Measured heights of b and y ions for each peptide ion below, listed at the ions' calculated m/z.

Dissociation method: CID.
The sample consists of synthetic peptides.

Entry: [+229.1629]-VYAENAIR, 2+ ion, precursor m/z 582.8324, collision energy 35
175.119 0.180 [y1]
288.203 0.030 [y2]
301.666 0.290 [y5++]
329.239 0.430 [b1]
359.240 0.050 [y3]
473.283 0.870 [y4]
492.302 0.290 [b2]
563.339 0.360 [b3]
602.326 0.080 [y5]
673.363 0.240 [y6]
692.382 0.780 [b4]
806.425 0.380 [b5]
836.426 1.000 [y7]
877.462 0.880 [b6]
990.546 0.440 [b7]

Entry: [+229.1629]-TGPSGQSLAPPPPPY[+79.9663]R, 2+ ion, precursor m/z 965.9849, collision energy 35
331.218 0.020 [b1]
388.239 0.010 [b2]
515.201 0.020 [y3]
572.324 0.020 [b4]
587.786 0.010 [y10++]
612.254 0.110 [y4]
629.346 0.030 [b5]
709.307 0.250 [y5]
757.404 0.060 [b6]
806.360 0.180 [y6]
844.436 0.060 [b7]
903.412 0.930 [y7]
957.520 0.190 [b8]
974.450 0.030 [y8]
1028.557 1.000 [b9]
1087.534 0.030 [y9]
1125.610 0.080 [b10]
1174.566 0.040 [y10]
1222.663 0.050 [b11]
1319.716 0.020 [b12]
1359.646 0.030 [y12]
1543.730 0.030 [y14]
1600.752 0.030 [y15]
1756.851 0.010 [b15]

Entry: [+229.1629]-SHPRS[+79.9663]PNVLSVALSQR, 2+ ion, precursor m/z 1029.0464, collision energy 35
390.210 0.010 [y3]
454.261 0.050 [b2]
486.795 0.010 [y9++]
503.294 0.020 [y4]
543.817 0.010 [y10++]
574.331 0.040 [y5]
592.343 0.020 [y11++]
673.399 0.060 [y6]
675.842 0.020 [y12++]
707.415 0.050 [b4]
742.385 0.110 [b11++]
753.893 0.090 [y13++]
760.431 0.060 [y7]
777.903 0.070 [b12++]
802.419 0.040 [y14++]
834.445 0.020 [b13++]
870.949 0.050 [y15++]
873.515 0.050 [y8]
874.413 0.020 [b5]
877.961 0.020 [b14++]
941.991 0.060 [b15++]
971.466 1.000 [b6]
972.584 0.580 [y9]
1085.509 0.010 [b7]
1086.627 0.020 [y10]
1183.679 0.230 [y11]
1184.578 0.090 [b8]
1297.661 0.020 [b9]
1350.678 0.020 [y12]
1384.694 0.060 [b10]
1506.779 0.010 [y13]
1554.799 0.010 [b12]
1603.832 0.050 [y14]
1667.883 0.010 [b13]
1882.974 0.020 [b15]

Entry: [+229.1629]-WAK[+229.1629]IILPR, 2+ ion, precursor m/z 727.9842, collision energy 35
272.172 0.160 [y2]
385.256 0.120 [y3]
416.250 0.180 [b1]
479.318 0.330 [b4++]
484.845 0.020 [y6++]
487.287 0.100 [b2]
498.340 0.150 [y4]
520.363 0.090 [y7++]
535.860 0.770 [b5++]
592.402 1.000 [b6++]
611.424 0.140 [y5]
640.928 0.130 [b7++]
844.545 0.170 [b3]
957.629 0.190 [b4]
968.682 0.200 [y6]
1039.719 0.360 [y7]
1070.713 0.350 [b5]
1183.797 0.500 [b6]
1280.849 0.070 [b7]

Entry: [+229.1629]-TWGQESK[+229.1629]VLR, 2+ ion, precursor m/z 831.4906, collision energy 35
288.203 0.047 [y2]
331.218 0.281 [b1]
387.271 0.062 [y3]
416.284 0.031 [y5++]
517.297 0.250 [b2]
544.835 0.078 [y7++]
573.346 0.125 [y8++]
574.319 0.172 [b3]
638.359 0.141 [b7++]
666.385 0.312 [y9++]
687.893 0.234 [b8++]
702.377 0.438 [b4]
744.529 1.000 [y4]
918.452 0.109 [b6]
960.604 0.203 [y6]
1088.662 0.141 [y7]
1145.684 0.625 [y8]
1275.710 0.172 [b7]
1331.763 0.641 [y9]
1374.778 0.125 [b8]
1487.862 0.672 [b9]

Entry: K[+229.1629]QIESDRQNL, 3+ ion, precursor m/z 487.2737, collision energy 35
243.666 0.100 [b2++]
246.145 0.040 [y2]
300.208 0.180 [b3++]
364.729 0.280 [b4++]
366.685 0.050 [y6++]
374.203 0.030 [y3]
408.245 0.060 [b5++]
431.207 0.130 [y7++]
465.758 0.080 [b6++]
486.324 0.020 [b2]
530.305 0.020 [y4]
543.809 0.080 [b7++]
599.408 0.120 [b3]
607.838 0.160 [b8++]
645.331 0.060 [y5]
664.860 1.000 [b9++]
728.450 0.030 [b4]
732.363 0.310 [y6]
861.406 0.120 [y7]
974.490 0.030 [y8]

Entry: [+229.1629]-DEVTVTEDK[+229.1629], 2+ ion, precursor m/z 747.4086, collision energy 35
345.197 0.300 [b1]
376.276 1.000 [y1]
474.240 0.610 [b2]
491.303 0.260 [y2]
573.308 0.530 [b3]
575.314 0.020 [y8++]
620.345 0.180 [y3]
674.356 0.360 [b4]
721.393 0.580 [y4]
773.424 0.310 [b5]
820.461 0.260 [y5]
874.472 0.130 [b6]
921.509 0.530 [y6]
1003.515 0.160 [b7]
1020.577 0.320 [y7]
1118.542 0.840 [b8]
1149.620 0.170 [y8]